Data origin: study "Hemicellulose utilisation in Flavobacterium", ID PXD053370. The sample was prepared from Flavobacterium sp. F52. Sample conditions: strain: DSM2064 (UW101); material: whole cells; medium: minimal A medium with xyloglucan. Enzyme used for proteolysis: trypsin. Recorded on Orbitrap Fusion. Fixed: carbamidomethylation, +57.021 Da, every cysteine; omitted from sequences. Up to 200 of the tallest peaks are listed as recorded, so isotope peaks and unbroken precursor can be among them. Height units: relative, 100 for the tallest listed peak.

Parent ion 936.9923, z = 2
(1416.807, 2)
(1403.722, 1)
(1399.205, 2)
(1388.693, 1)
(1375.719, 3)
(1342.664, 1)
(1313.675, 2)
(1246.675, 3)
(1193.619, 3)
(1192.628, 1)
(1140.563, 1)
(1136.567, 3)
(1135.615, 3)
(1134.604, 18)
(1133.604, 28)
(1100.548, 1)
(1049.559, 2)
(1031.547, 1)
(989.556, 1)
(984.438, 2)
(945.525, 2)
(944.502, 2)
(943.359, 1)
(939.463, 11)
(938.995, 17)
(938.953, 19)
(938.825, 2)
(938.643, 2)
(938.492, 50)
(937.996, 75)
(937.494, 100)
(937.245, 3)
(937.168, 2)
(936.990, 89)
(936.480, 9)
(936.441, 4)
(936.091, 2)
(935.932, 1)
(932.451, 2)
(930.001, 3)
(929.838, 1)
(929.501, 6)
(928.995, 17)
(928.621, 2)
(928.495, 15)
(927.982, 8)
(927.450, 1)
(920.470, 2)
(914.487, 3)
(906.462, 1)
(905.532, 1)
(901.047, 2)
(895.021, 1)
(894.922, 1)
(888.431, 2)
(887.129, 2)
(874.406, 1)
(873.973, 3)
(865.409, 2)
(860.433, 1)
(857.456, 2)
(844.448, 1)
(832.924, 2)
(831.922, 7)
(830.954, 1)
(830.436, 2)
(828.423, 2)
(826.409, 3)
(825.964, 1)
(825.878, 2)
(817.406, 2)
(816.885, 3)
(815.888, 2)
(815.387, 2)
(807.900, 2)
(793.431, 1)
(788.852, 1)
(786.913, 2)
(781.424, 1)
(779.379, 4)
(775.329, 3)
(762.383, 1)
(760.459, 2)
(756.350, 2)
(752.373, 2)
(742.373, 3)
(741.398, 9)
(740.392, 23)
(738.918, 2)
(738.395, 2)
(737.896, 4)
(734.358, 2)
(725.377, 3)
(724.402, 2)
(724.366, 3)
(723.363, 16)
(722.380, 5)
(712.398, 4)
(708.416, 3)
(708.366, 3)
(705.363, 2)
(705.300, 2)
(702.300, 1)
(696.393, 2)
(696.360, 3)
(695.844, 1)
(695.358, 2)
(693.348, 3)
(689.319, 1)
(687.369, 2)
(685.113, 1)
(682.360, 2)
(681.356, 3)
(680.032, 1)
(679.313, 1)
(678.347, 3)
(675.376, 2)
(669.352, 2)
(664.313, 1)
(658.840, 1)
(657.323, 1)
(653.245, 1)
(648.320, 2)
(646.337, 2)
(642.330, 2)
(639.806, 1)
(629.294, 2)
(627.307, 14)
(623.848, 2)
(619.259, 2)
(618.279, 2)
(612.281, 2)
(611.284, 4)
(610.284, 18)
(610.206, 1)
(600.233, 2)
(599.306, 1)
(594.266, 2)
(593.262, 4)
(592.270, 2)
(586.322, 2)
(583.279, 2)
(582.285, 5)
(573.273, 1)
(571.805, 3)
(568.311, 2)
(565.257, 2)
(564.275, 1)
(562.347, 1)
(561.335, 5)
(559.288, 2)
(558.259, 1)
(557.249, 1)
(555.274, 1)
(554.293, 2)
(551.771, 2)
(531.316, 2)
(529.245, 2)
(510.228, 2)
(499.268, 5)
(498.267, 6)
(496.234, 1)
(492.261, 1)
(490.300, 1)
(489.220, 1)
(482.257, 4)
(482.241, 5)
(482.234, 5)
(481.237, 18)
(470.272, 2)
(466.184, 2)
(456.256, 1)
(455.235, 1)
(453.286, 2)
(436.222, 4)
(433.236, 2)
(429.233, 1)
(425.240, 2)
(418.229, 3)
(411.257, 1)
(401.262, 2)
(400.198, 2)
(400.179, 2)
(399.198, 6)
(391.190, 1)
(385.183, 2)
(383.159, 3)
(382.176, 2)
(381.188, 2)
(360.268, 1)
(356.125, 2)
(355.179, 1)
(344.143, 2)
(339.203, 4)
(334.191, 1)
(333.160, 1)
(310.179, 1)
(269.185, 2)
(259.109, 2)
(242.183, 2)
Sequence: QVGNVEIPQEAFMAVLK [very likely]
Calculated monoisotopic mass: 1871.9815 Da; Error: -6.1 ppm; Matched intensity: 61%; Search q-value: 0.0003
Fragment ions: 561.335 = y(5); 708.416 = y(6); 1133.604 = y(10); 1246.675 = y(11); 623.848 = y(11)^2; 1375.719 = y(12); 737.896 = y(13)^2; 399.198 = b(4); 498.267 = b(5); 627.307 = b(6); 740.392 = b(7); 381.188 = b(4)-18; 382.176 = b(4)-17; 481.237 = b(5)-17; 610.284 = b(6)-17; 722.380 = b(7)-18; 723.363 = b(7)-17; 470.272 = a(5); 712.398 = a(7); 927.982 = parent-18^2; 928.495 = parent-17^2; 936.990 = parent^2; 339.203 = internal-IPQ; 400.179 = internal-GNVE; 400.198 = b(4) 13C; 482.241 = b(5)-17 13C; 611.284 = b(6)-17 13C; 724.366 = b(7)-17 13C; 738.395 = y(13)^2 13C; 741.398 = b(7) 13C; 928.995 = parent-17^2 13C; 929.501 = parent-17^2 13C2; 930.001 = parent-17^2 13C3; 937.494 = parent^2 13C; 937.996 = parent^2 13C2; 938.492 = parent^2 13C3; 1134.604 = y(10) 13C; 1135.615 = y(10) 13C2